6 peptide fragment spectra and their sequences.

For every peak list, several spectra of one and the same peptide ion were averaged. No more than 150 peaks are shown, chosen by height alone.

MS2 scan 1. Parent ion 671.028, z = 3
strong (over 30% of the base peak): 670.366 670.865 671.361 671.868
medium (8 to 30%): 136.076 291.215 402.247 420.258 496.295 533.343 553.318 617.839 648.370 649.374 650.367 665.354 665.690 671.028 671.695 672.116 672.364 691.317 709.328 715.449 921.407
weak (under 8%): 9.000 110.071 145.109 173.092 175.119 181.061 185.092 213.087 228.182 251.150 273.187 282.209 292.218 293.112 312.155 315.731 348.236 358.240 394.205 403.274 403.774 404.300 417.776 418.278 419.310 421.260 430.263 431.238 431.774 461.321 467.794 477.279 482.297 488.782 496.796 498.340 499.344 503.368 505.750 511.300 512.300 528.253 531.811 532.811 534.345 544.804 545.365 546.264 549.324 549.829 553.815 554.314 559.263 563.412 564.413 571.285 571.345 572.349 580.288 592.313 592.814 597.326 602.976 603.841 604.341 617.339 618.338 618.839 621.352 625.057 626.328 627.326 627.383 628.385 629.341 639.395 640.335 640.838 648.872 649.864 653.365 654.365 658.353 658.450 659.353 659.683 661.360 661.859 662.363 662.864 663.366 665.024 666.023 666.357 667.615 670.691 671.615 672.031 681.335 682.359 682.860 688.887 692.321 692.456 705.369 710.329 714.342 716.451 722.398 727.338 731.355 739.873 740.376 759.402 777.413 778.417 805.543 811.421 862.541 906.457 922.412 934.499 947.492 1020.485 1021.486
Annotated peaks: y1 +K[iTRAQ4plex] at 291.215, y2 +E at 420.258, y3 +I at 533.343, y4 +D at 648.370, y5 +E at 777.413, y6 +E at 906.457, b2 +[iTRAQ4plex]-K[iTRAQ4plex]Q at 545.365, b2^2 at 273.187, b3 +I at 658.450, b4^2 +G at 358.240, b5 +F at 862.541, b5^2 at 431.774, b6^2 +E at 496.295, b7^2 +N at 553.318, b8^2 +E at 617.839, b9^2 +E at 682.359, b10^2 +D at 739.873, y2-H2O at 402.247, y5-H2O at 759.402, b7-NH3^2 at 544.804, b10-NH3^2 at 731.355, precursor-H2O^3 at 665.024, precursor-NH3^3 at 665.354, precursor^3 at 671.028, whole tag at 145.109, y1 M+1 at 292.218, y2 M+1 at 421.260, b6^2 M+1 at 496.796, y3 M+1 at 534.345, b7^2 M+1 at 553.815, b7^2 M+2 at 554.314, b8^2 M+1 at 618.338, b8^2 M+2 at 618.839, y4 M+1 at 649.374, y4 M+2 at 650.367, precursor-NH3^3 M+1 at 665.690, precursor-NH3^3 M+2 at 666.023, precursor-NH3^3 M+3 at 666.357, b9^2 M+1 at 682.860, b10^2 M+1 at 740.376, y5 M+1 at 778.417
Putative peptide: [iTRAQ4plex]-K[iTRAQ4plex]QIGFENEEDIEK[iTRAQ4plex] - secure

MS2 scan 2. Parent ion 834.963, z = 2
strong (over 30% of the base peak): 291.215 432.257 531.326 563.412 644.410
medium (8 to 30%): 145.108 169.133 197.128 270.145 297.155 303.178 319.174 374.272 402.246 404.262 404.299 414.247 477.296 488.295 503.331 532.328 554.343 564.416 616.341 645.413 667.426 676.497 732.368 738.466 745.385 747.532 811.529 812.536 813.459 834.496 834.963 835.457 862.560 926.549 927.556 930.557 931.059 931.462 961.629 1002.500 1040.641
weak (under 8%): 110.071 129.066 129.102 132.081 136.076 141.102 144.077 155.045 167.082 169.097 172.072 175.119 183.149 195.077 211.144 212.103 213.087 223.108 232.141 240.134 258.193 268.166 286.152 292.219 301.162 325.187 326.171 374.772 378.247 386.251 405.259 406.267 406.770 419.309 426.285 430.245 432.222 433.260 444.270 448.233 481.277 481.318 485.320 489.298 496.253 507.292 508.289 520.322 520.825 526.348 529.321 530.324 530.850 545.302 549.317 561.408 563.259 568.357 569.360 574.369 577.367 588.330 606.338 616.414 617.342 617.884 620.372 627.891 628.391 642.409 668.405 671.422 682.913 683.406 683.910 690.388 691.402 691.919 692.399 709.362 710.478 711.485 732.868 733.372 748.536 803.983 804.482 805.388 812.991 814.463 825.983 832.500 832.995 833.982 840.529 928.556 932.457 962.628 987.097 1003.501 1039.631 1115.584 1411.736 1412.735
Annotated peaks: y1 +R at 175.119, y2 +Q at 303.178, y3 +E at 432.222, y4 +L at 545.302, y5 +A at 616.341, y6 +E at 745.385, y7 +W at 931.462, y8 +A at 1002.500, y9 +L at 1115.584, y12 +PAQ at 1411.736, b1 +[iTRAQ4plex]-L at 258.193, b3 +PA at 426.285, b4 +Q at 554.343, b5 +L at 667.426, b6 +A at 738.466, y2-NH3 at 286.152, a4 at 526.348, a6 at 710.478, precursor^2 at 834.963, whole tag at 145.108, y5 M+1 at 617.342, a6 M+1 at 711.485, precursor^2 M+1 at 835.457, y7 M+1 at 932.457, y8 M+1 at 1003.501, y12 M+1 at 1412.735
Putative peptide: [iTRAQ4plex]-LPAQLAWEALEQR - probable

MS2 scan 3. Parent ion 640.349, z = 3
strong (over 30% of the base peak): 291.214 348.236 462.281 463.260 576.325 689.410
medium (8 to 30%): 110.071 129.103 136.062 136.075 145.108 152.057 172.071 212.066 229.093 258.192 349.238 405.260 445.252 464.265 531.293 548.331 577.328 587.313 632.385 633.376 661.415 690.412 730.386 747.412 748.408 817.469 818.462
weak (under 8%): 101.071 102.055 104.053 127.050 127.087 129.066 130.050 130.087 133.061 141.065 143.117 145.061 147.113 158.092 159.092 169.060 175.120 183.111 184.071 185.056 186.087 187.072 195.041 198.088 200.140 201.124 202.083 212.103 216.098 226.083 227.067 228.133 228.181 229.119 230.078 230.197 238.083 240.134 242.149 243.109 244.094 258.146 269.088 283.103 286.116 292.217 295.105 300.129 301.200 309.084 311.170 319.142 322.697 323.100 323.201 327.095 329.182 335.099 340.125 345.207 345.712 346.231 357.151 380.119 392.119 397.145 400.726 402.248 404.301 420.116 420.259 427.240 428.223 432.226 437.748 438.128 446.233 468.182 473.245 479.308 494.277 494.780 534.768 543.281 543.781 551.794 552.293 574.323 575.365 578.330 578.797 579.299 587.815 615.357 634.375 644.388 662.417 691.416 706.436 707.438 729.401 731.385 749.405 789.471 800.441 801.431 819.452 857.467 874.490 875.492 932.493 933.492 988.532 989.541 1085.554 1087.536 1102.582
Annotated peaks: y1 +K[iTRAQ4plex] at 291.214, y2 +G at 348.236, y4 +IN at 575.365, y5 +G at 632.385, y10^2 at 551.794, b1 +[iTRAQ4plex]-L at 258.192, b2 +F at 405.260, b3 +G at 462.281, b4 +N at 576.325, b5 +L at 689.410, b6 +Q at 817.469, b7 +G at 874.490, b8 +N at 988.532, b9 +N at 1102.582, y3-NH3 at 445.252, y5-NH3 at 615.357, y7-NH3^2 at 400.726, y10-NH3^2 at 543.281, b6-NH3 at 800.441, b7-NH3 at 857.467, b9-NH3 at 1085.554, a1 at 230.197, a4 at 548.331, a5 at 661.415, a6 at 789.471, internal QG-CO at 158.092, internal GN at 172.071, internal QG at 186.087, internal NL-CO at 200.140, internal NL at 228.133, internal NN at 229.093, internal LQ at 242.149, internal ANG at 243.109, internal GNN at 286.116, internal QGN at 300.129, internal FGN at 319.142, internal GNNA at 357.151, internal FGNL at 432.226, imm Q at 101.071, whole tag at 145.108, y1 M+1 at 292.217, y2 M+1 at 349.238, y10-NH3^2 M+1 at 543.781, y10^2 M+1 at 552.293, b4 M+1 at 577.328, b4 M+2 at 578.330, a5 M+1 at 662.417, b5 M+1 at 690.412, b5 M+2 at 691.416, b6-NH3 M+1 at 801.431, b6 M+1 at 818.462, b6 M+2 at 819.452, b7 M+1 at 875.492, b8 M+1 at 989.541
Putative peptide: [iTRAQ4plex]-LFGNLQGNNANGINGK[iTRAQ4plex] - secure

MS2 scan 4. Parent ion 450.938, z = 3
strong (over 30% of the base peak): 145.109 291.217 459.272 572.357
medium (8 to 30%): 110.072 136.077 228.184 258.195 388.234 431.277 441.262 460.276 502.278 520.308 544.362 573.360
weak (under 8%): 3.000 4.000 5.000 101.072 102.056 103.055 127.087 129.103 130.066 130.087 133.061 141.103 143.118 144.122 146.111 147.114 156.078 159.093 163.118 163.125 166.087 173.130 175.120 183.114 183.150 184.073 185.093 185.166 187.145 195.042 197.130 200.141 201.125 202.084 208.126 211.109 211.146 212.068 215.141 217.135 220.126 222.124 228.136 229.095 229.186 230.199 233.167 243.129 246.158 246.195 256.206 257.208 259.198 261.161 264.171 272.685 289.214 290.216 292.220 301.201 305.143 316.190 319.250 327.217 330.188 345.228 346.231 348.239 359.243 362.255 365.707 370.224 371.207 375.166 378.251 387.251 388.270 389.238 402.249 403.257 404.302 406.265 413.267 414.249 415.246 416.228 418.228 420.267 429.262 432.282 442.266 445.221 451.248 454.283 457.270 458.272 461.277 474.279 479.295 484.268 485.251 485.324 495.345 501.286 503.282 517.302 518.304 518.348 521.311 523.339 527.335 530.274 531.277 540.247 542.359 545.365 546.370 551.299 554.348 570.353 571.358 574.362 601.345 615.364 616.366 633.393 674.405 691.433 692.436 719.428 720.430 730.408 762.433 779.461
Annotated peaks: y1 +K[iTRAQ4plex] at 291.217, y5 at 779.461, b1 +[iTRAQ4plex]-I at 258.195, b2 +S at 345.228, b3 +N at 459.272, b4 +I at 572.357, b5 +F at 719.428, y2-H2O at 387.251, y2-NH3 at 388.234, y3-NH3 at 502.278, y4-NH3 at 615.364, y5-NH3 at 762.433, b2-H2O at 327.217, b3-H2O at 441.262, b4-H2O at 554.348, a1 at 230.199, a3 at 431.277, a4 at 544.362, a5 at 691.433, internal SN-H2O at 184.073, internal NI-CO at 200.141, internal SN at 202.084, internal NI at 228.136, internal NN at 229.095, internal IF-CO at 233.167, internal IF at 261.161, whole tag at 145.109, whole tag M+1 at 146.111, b1 M+1 at 259.198, y1 M+1 at 292.220, b2 M+1 at 346.231, y2-NH3 M+1 at 389.238, a3 M+1 at 432.282, b3-H2O M+1 at 442.266, b3 M+1 at 460.276, b3 M+2 at 461.277, y3-NH3 M+1 at 503.282, a4 M+1 at 545.365, a4 M+2 at 546.370, b4 M+1 at 573.360, b4 M+2 at 574.362, y4-NH3 M+1 at 616.366, a5 M+1 at 692.436, b5 M+1 at 720.430
Putative peptide: [iTRAQ4plex]-ISNIFINNK[iTRAQ4plex] - secure

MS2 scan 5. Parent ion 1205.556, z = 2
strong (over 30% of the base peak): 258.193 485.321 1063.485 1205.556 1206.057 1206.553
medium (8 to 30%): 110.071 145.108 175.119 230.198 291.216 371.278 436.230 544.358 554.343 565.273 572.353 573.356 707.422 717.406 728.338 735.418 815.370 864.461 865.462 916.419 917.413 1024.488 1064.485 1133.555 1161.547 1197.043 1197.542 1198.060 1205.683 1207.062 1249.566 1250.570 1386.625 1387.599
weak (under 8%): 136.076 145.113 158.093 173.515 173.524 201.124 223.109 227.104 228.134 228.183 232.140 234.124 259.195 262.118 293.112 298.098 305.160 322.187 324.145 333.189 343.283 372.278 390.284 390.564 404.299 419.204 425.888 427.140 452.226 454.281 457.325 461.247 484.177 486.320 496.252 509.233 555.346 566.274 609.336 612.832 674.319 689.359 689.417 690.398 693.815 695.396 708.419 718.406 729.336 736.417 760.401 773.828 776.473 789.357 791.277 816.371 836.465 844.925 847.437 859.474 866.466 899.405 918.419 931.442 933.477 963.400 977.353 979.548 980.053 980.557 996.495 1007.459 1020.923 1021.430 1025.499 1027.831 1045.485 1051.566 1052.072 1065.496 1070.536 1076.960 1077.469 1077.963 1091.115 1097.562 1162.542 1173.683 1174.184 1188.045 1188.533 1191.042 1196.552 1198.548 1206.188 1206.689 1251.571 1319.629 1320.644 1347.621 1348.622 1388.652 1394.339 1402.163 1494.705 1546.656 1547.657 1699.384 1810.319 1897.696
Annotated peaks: y1 +R at 175.119, y2 +F at 322.187, y3 +N at 436.230, y4 +E at 565.273, y5 +Y at 728.338, y6 +S at 815.370, y7 +T at 916.419, y8 +F at 1063.485, y9 +W at 1249.566, y10 +H at 1386.625, y10^2 at 693.815, y11 +C[Carbamidomethyl] at 1546.656, y11^2 at 773.828, y14^2 +SYE at 963.400, y16^2 +IN at 1076.960, b1 +[iTRAQ4plex]-L at 258.193, b2 +I at 371.278, b3 +N at 485.321, b4 +S at 572.353, b5 +Y at 735.418, b6 +E at 864.461, b7 +C[Carbamidomethyl] at 1024.488, b8 +H at 1161.547, b9 +W at 1347.621, b9^2 at 674.319, b10 +F at 1494.705, y1-NH3 at 158.093, y2-NH3 at 305.160, y3-NH3 at 419.204, b4-H2O at 554.343, b5-H2O at 717.406, b6-NH3 at 847.437, b7-NH3 at 1007.459, a1 at 230.198, a2 at 343.283, a3 at 457.325, a4 at 544.358, a5 at 707.422, a6 at 836.465, a7 at 996.495, a8 at 1133.555, a9 at 1319.629, precursor-H2O^2 at 1196.552, precursor-NH3^2 at 1197.043, precursor^2 at 1205.556, internal IN at 228.134, internal NF-CO at 234.124, internal NF at 262.118, internal YE at 293.112, internal C[Carbamidomethyl]H at 298.098, internal HW at 324.145, internal EC[Carbamidomethyl]H at 427.140, internal C[Carbamidomethyl]HW at 484.177, imm H at 110.071, imm Y at 136.076, whole tag at 145.108, b1 M+1 at 259.195, b2 M+1 at 372.278, b3 M+1 at 486.320, b4-H2O M+1 at 555.346, y4 M+1 at 566.274, b4 M+1 at 573.356, a5 M+1 at 708.419, b5-H2O M+1 at 718.406, y5 M+1 at 729.336, b5 M+1 at 736.417, y6 M+1 at 816.371, b6 M+1 at 865.462, b6 M+2 at 866.466, y7 M+1 at 917.413, y7 M+2 at 918.419, b7 M+1 at 1025.499, y8 M+1 at 1064.485, y8 M+2 at 1065.496, y16^2 M+1 at 1077.469, y16^2 M+2 at 1077.963, b8 M+1 at 1162.542, precursor-NH3^2 M+1 at 1197.542, precursor-NH3^2 M+2 at 1198.060, precursor-NH3^2 M+3 at 1198.548, precursor^2 M+1 at 1206.057, precursor^2 M+2 at 1206.553, precursor^2 M+3 at 1207.062, y9 M+1 at 1250.570, y9 M+2 at 1251.571, a9 M+1 at 1320.644, b9 M+1 at 1348.622, y11 M+1 at 1547.657
Putative peptide: [iTRAQ4plex]-LINSYEC[Carbamidomethyl]HWFTSYENFR - secure

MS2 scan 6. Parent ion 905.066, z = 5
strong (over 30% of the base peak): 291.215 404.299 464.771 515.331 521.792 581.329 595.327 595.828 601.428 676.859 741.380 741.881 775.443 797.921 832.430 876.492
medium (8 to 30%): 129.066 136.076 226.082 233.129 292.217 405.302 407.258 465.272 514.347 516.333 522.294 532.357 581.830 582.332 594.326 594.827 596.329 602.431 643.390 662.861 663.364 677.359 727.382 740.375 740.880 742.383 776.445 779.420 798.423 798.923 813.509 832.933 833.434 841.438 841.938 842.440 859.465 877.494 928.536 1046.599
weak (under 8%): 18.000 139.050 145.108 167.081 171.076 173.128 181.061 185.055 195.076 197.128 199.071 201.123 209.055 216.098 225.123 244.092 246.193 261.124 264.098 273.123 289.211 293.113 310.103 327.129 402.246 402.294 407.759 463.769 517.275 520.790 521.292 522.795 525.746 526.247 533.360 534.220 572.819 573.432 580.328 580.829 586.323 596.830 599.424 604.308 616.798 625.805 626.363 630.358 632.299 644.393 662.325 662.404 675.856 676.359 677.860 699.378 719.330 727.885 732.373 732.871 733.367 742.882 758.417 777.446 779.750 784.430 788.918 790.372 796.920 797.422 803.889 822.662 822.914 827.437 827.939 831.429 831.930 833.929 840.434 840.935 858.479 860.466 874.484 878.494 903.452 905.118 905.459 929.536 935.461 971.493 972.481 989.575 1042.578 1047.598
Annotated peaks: y1 +K[iTRAQ4plex] at 291.215, y2 +L at 404.299, y3 +Q at 532.357, y5 +NE at 775.443, y6 +T at 876.492, y7 +L at 989.575, y8 +G at 1046.599, b3 +[iTRAQ4plex]-LAK[iTRAQ4plex] at 601.428, b5 +PD at 813.509, b5^2 at 407.258, b6 +D at 928.536, b6^2 at 464.771, b7 +N at 1042.578, b7^2 at 521.792, b8^2 +F at 595.327, b9^2 +Y at 676.859, b10^2 +E at 741.380, b11^2 +L at 797.921, b12^2 +S at 841.438, b14^2 +PY at 971.493, y3-H2O at 514.347, y3-NH3 at 515.331, y4-H2O at 643.390, y5-NH3 at 758.417, y6-H2O at 858.479, y6-NH3 at 859.465, b8-H2O^2 at 586.323, b10-H2O^2 at 732.373, b10-NH3^2 at 732.871, b11-H2O^2 at 788.918, b12-H2O^2 at 832.430, a3 at 573.432, internal LS-CO at 173.128, internal LS at 201.123, internal TN at 216.098, internal NE-H2O at 226.082, internal PY-CO at 233.129, internal NE at 244.092, internal PY at 261.124, internal YE at 293.113, internal EK[iTRAQ4plex] at 402.246, internal DEK[iTRAQ4plex] at 517.275, internal PYASD at 534.220, internal SDEK[iTRAQ4plex] at 604.308, internal EK[iTRAQ4plex]DL at 630.358, internal DEK[iTRAQ4plex]D at 632.299, imm Y at 136.076, whole tag at 145.108, y1 M+1 at 292.217, y2 M+1 at 405.302, b5^2 M+1 at 407.759, b6^2 M+1 at 465.272, y3-NH3 M+1 at 516.333, b7^2 M+1 at 522.294, b7^2 M+2 at 522.795, y3 M+1 at 533.360, b8^2 M+1 at 595.828, b8^2 M+2 at 596.329, b8^2 M+3 at 596.830, b3 M+1 at 602.431, y4-H2O M+1 at 644.393, b9^2 M+1 at 677.359, b9^2 M+2 at 677.860, b10-NH3^2 M+1 at 733.367, b10^2 M+1 at 741.881, b10^2 M+2 at 742.383, b10^2 M+3 at 742.882, y5 M+1 at 776.445, y5 M+2 at 777.446, b11^2 M+1 at 798.423, b11^2 M+2 at 798.923, b12-H2O^2 M+1 at 832.933, b12-H2O^2 M+2 at 833.434, b12-H2O^2 M+3 at 833.929, b12^2 M+1 at 841.938, b12^2 M+2 at 842.440, y6-NH3 M+1 at 860.466, y6 M+1 at 877.494, y6 M+2 at 878.494, b6 M+1 at 929.536, y8 M+1 at 1047.598
Putative peptide: [iTRAQ4plex]-LAK[iTRAQ4plex]PDDNFYELSPYASDEK[iTRAQ4plex]DLSLNETSGLTNEQLK[iTRAQ4plex] - secure

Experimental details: The sample was sourced from Plasmodium falciparum. Frag. method: HCD.